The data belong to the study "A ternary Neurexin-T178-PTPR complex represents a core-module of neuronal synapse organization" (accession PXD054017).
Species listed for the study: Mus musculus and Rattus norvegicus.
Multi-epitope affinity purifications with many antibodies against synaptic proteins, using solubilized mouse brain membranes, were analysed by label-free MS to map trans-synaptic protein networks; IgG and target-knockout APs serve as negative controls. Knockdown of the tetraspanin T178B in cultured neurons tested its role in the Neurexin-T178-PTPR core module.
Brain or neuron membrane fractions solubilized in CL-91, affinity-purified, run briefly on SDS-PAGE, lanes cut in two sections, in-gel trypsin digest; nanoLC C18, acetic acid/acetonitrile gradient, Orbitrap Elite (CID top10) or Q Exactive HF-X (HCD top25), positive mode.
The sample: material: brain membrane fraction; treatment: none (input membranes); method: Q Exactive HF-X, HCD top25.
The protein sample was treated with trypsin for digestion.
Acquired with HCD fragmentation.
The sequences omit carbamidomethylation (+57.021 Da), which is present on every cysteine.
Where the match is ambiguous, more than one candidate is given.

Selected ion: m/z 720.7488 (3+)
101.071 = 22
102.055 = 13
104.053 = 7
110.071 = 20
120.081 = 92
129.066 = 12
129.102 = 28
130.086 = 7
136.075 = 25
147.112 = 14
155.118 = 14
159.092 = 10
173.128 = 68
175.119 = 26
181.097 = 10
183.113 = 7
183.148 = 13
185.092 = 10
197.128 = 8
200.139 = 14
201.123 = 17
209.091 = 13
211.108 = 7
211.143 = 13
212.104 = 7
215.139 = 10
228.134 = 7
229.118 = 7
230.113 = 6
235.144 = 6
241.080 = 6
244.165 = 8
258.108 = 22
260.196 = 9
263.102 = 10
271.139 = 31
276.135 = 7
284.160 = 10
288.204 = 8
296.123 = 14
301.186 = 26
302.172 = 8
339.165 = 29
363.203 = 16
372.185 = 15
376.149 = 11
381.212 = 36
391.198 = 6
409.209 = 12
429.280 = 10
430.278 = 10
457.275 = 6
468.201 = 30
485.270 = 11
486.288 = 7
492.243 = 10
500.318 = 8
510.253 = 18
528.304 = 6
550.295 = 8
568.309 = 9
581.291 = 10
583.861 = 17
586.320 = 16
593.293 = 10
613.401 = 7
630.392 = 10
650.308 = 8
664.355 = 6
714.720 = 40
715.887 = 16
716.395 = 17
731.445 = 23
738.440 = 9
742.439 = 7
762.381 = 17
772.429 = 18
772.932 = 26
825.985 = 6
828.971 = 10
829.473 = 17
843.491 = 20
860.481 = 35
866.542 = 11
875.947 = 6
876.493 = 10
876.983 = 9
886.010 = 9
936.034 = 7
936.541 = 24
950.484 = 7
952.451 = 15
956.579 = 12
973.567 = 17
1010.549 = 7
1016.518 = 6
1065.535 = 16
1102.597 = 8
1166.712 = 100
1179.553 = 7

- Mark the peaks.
  - y11, 1166.712
- a4, 381.212
- internal-GVN, 271.139
- y1-H2O, 129.102
- y3, 301.186
- imm. Q, 101.071
- y8, 843.491
- b5, 510.253
- y11²⁺, 583.861
- internal-TGVN, 372.185
- b3, 296.123
- y1, 147.112
- imm. E, 102.055
- b2, 209.091
- y9, 956.579
- b4, 409.209
- b5-H2O, 492.243
- y3-NH3, 284.160
- y4, 429.280
- a2, 181.097
- b6-H2O, 593.293
- y14-NH3²⁺, 738.440
- internal-SIT, 302.172
- y5, 500.318
- b7-H2O, 650.308
- y6, 613.401
- y7, 742.439
- y1-NH3, 130.086
- b4-H2O, 391.198
- y16²⁺, 825.985

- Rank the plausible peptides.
  1. [-17.0265]-QPSITTGVNIPIITELAKPGK - 99%

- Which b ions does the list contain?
  b2, b3, b4 and b5.